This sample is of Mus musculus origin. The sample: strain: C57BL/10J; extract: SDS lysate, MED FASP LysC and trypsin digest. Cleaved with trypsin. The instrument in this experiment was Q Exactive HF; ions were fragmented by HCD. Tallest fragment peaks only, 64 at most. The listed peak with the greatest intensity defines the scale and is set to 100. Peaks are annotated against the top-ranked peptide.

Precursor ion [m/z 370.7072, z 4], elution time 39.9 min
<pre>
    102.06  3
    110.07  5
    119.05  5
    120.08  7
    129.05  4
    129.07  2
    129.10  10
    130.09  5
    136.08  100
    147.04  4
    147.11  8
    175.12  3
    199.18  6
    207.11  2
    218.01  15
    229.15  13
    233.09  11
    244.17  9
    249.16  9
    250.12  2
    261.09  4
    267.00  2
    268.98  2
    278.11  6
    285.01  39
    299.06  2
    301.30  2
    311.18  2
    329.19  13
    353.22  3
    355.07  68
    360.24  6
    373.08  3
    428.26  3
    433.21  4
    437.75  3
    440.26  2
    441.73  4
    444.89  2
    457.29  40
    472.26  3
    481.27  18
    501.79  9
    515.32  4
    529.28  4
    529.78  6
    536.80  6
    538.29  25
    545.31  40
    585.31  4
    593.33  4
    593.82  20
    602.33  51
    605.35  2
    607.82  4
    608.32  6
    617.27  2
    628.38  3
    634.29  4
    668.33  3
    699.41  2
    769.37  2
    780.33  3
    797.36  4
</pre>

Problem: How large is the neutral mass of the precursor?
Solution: M = (m/z − 1.00728) × 4 = 1478.800 Da.

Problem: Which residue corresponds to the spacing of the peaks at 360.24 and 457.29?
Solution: Measured gap 97.05 versus residue mass 97.05: a match to proline (P).

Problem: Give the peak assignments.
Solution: immonium Y 136.08; y10++ 602.33; y4+ 457.29; y9++ 545.31; y10-NH3++ 593.82; y4++ 229.15; y1-H2O+ 129.10; y8++ 501.79; a2+ 249.16; y1+ 147.11; immonium F 120.08; y3+ 360.24; y9-NH3++ 536.80; YN internal 278.11; y1-NH3+ 130.09; y10-H2O++ 593.33; immonium E 102.06; y7++ 428.26; YN-CO internal 250.12; y4-NH3+ 440.26; y6+ 699.41; PGR internal 311.18

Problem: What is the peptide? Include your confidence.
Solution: {"IYNSFRELPGRK": "99%"}

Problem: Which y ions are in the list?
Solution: y1, y3, y4, y6, y7, y8, y9 and y10.

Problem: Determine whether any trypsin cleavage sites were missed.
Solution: 2, C-terminal to R6 and R11.